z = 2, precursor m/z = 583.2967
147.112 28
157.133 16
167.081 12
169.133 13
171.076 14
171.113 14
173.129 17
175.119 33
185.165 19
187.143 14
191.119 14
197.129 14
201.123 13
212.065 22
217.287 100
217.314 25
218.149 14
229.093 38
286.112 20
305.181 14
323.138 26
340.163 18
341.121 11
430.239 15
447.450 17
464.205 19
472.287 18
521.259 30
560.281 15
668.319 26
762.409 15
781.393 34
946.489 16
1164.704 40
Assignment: NNGVLFSESAK - near certain, 99%
PTMs: none | Monoisotopic mass: 1164.5775 Da | Error: +1.2 ppm | Bonds covered: 7 of 10 | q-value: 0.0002 | Source protein: Methylcrotonoyl-CoA carboxylase beta chain, mitochondrial (MCCC2, Q9HCC0) | Position in protein: 372-382 | Peptide ends: one end was not made by the enzyme
Peak assignments:
147.112 28 y1
157.133 16 ?
167.081 12 ?
169.133 13 ?
171.076 14 ?
171.113 14 ?
173.129 17 ?
175.119 33 ?
185.165 19 ?
187.143 14 ?
191.119 14 ?
197.129 14 ?
201.123 13 y2-NH3
212.065 22 b2-NH3
217.287 100 ?
217.314 25 ?
218.149 14 y2
229.093 38 b2
286.112 20 b3
305.181 14 y3
323.138 26 ?
340.163 18 ?
341.121 11 ?
430.239 15 ?
447.450 17 ?
464.205 19 ?
472.287 18 ?
521.259 30 y5
560.281 15 ?
668.319 26 y6
762.409 15 ?
781.393 34 ?
946.489 16 ?
1164.704 40 ?

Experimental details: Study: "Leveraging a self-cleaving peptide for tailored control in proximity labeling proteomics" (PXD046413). The biological source of the sample is Homo sapiens. Experimental condition: material: cells; extract: streptavidin pull-down of biotinylated proteins. Enzymatic digestion was performed using trypsin. Spectra from Q Exactive HF. Fragments with a clear isotope pattern were recalculated as singly charged ions.